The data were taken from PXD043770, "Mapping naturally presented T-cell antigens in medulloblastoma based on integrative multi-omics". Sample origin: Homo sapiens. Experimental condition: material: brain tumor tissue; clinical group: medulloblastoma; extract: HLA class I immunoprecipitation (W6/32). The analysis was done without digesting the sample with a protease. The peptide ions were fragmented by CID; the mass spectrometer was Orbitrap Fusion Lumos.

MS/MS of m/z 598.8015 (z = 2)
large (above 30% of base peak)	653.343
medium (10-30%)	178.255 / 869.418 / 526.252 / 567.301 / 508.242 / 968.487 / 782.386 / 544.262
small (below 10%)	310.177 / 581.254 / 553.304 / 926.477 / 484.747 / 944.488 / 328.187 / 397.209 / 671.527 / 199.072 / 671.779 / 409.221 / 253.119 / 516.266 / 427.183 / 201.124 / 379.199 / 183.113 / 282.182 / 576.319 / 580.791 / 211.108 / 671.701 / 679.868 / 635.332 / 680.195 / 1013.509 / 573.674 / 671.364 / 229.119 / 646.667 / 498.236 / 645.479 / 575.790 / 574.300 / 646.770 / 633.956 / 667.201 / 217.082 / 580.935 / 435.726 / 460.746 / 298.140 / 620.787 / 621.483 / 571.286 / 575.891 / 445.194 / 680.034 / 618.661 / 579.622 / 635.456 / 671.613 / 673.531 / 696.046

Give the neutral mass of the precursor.
1195.588 Da, calculated as (m/z − 1.00728) × 2.

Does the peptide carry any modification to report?
The answer is no.

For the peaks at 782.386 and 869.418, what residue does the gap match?
For a gap of 87.032, the match is serine (S), with residue mass 87.032.

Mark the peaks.
253.119 -> y(2) +SF; 409.221 -> y(3) +R; 653.343 -> y(5) +PF; 782.386 -> y(6) +E; 869.418 -> y(7) +S; 968.487 -> y(8) +V; 484.747 -> y(8)^2; 229.119 -> b(2) +EV; 328.187 -> b(3) +V; 544.262 -> b(5) +SE; 944.488 -> b(8) +PFR; 516.266 -> b(9)^2 +S; 635.332 -> y(5)-H2O; 211.108 -> b(2)-H2O; 310.177 -> b(3)-H2O; 397.209 -> b(4)-H2O; 526.252 -> b(5)-H2O; 926.477 -> b(8)-H2O; 1013.509 -> b(9)-H2O; 201.124 -> a(2); 199.072 -> internal SE-H2O; 217.082 -> internal SE

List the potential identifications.
EVVSEPFRSF
How sure: near certain
Other contenders: -

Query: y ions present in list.
y2, y3, y5, y6, y7 and y8.

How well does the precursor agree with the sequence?
The m/z calculates to 598.8009, so the error is +0.9 ppm.

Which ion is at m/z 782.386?
Assignment for m/z 782.386: y(6), i.e. the last 6 residues (EPFRSF), charge 1+.

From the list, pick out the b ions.
b2, b3, b5, b8 and b9.